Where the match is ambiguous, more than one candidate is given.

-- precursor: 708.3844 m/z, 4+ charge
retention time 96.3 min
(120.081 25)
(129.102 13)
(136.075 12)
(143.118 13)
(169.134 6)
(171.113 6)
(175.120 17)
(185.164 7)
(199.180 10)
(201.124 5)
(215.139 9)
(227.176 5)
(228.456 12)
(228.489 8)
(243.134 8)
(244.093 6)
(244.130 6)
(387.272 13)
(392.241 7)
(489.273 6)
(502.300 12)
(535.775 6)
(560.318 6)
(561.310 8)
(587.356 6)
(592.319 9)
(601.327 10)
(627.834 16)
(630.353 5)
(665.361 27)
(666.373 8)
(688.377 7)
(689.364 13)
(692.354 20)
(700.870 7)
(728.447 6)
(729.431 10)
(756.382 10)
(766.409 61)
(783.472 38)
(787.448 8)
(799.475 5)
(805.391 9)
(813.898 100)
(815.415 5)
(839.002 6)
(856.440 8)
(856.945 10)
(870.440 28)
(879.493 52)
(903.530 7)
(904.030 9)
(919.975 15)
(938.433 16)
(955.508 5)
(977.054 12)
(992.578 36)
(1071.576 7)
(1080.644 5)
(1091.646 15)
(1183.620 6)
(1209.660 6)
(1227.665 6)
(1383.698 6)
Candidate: KDGFLQPHFLAEQDIVIITYDVLR (confidence 99%)
Formula: C132H204N32O37
Explained intensity: 65%
Bond coverage: 17 of 23
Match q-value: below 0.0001
Protein: E3 ubiquitin-protein ligase SHPRH (SHPRH, Q149N8)
Location: 753-776
Taxon: Homo sapiens
Stretches of unproven order: K1-D2, G3-L5, P7-F9, V22-L23
Annotated peaks: y(1)+ at 175.120; y(3)+ at 387.272; y(4)+ at 502.300; y(5)+ at 665.361; y(6)+ at 766.409; y(7)+ at 879.493; y(8)+ at 992.578; y(9)+ at 1091.646; y(18)++ at 1071.576; b(2)+ at 244.130; b(5)+ at 561.310; b(6)+ at 689.364; b(9)++ at 535.775; b(10)+ at 1183.620; b(10)++ at 592.319; b(11)++ at 627.834; b(12)+ at 1383.698; b(12)++ at 692.354; b(13)++ at 756.382; b(14)++ at 813.898; b(15)++ at 870.440; b(16)++ at 919.975; b(21)+++ at 815.415; b(14)-NH3++ at 805.391; II-CO internal at 199.180; IT internal at 215.139; II internal at 227.176; QD internal at 244.093; immonium F at 120.081; immonium Y at 136.075

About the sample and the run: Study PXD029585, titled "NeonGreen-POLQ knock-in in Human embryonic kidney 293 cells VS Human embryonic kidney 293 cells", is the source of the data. The analysed material came from Homo sapiens. Conditions of this sample: strain: HEK-293T; material: nuclear extract; extract: mNeonGreen-Trap immunoprecipitation. Digestion was done with trypsin. Mass spectrometer Orbitrap Exploris 480, fragmentation HCD.